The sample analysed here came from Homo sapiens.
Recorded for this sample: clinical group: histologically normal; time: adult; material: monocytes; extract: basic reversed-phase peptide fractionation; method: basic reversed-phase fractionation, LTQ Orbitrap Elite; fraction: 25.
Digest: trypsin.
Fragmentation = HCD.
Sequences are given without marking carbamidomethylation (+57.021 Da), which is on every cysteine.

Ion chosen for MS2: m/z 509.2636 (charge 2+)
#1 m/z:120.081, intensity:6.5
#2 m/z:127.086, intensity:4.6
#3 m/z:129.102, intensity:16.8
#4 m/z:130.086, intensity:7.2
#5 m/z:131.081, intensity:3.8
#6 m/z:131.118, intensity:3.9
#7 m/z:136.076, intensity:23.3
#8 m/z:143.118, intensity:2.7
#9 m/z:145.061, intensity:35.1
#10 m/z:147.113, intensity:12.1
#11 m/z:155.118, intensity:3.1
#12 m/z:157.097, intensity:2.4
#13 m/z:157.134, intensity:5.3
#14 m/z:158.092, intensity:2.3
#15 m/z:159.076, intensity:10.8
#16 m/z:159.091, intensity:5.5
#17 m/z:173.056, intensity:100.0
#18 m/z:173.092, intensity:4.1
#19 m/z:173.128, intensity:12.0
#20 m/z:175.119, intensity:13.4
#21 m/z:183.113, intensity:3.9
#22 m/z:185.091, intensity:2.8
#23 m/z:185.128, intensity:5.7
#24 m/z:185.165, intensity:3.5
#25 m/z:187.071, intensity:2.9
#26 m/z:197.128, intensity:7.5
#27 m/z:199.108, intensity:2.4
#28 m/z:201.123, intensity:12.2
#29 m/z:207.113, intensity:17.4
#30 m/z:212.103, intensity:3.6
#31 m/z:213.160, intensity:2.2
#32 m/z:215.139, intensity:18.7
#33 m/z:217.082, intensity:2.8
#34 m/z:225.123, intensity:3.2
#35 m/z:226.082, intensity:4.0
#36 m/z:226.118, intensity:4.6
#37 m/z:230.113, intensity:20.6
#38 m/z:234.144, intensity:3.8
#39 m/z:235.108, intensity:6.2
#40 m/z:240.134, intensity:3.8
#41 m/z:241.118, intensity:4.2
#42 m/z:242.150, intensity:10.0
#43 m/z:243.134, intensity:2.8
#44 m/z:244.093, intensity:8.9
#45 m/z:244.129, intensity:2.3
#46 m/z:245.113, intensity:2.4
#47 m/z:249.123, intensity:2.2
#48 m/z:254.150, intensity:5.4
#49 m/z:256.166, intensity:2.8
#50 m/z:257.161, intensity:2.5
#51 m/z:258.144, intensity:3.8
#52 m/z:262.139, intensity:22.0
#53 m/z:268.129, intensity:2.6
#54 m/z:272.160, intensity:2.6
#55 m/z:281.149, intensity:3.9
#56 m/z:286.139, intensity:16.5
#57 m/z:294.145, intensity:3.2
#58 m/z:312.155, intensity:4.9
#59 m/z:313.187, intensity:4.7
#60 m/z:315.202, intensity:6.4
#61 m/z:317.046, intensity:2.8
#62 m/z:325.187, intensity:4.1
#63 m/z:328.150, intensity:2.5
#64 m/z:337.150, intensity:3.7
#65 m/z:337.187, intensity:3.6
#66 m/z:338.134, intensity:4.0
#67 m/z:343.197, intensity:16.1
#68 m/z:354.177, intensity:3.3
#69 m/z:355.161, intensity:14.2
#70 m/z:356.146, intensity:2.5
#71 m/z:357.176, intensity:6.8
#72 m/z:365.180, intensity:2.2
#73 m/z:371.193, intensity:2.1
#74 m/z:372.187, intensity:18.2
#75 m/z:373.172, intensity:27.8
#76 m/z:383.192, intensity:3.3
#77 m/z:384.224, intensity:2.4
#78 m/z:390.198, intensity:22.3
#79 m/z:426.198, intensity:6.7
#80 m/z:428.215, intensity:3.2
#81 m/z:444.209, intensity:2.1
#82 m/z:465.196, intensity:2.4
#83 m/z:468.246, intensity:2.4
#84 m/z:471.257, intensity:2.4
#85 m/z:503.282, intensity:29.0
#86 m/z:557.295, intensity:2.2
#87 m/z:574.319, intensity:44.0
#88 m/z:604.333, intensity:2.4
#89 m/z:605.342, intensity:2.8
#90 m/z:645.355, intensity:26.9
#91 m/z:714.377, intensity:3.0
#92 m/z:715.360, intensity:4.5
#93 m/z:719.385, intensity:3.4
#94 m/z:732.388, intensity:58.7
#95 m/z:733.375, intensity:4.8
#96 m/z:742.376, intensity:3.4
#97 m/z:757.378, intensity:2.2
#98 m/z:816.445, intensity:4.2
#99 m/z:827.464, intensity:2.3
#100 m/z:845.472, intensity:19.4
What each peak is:
y(1)+ 147.113
y(2)+ 262.139
y(3)+ 390.198
y(4)+ 503.282
y(5)+ 574.319
y(6)+ 645.355
y(7)+ 732.388
y(8)+ 845.472
b(1)+ 173.056
b(2)+ 286.139
b(3)+ 373.172
b(4)+ 444.209
y(1)-H2O+ 129.102
y(1)-NH3+ 130.086
y(2)-H2O+ 244.129
y(2)-NH3+ 245.113
y(3)-H2O+ 372.187
y(5)-NH3+ 557.295
y(7)-H2O+ 714.377
y(7)-NH3+ 715.360
y(8)-H2O+ 827.464
b(2)-H2O+ 268.129
b(3)-H2O+ 355.161
b(4)-H2O+ 426.198
a(1)+ 145.061
a(2)+ 258.144
internal-SA-CO 131.081
internal-AL-CO 157.134
internal-SA 159.076
internal-LS-CO 173.128
internal-LS-H2O 183.113
internal-AL 185.128
internal-LS 201.123
internal-SAA-H2O 212.103
internal-SAA 230.113
internal-LQ 242.150
internal-QD 244.093
internal-LSA-H2O 254.150
internal-AAL 256.166
internal-LSA 272.160
internal-ALQ 313.187
internal-LSAA 343.197
internal-LQD 357.176
internal-AALQ 384.224
internal-ALQD 428.215
Hits:
1) (+43.01)-ELSAALQDK (prob. 99%)
Modified residues: carbamylation on the N-terminus | Share of listed intensity explained: 72% | From protein: Nuclear mitotic apparatus protein 1 (NUMA1, Q14980) | Protein positions: 365-373 | Measured neutral mass: 1016.513 Da | Order not shown by the fragments: none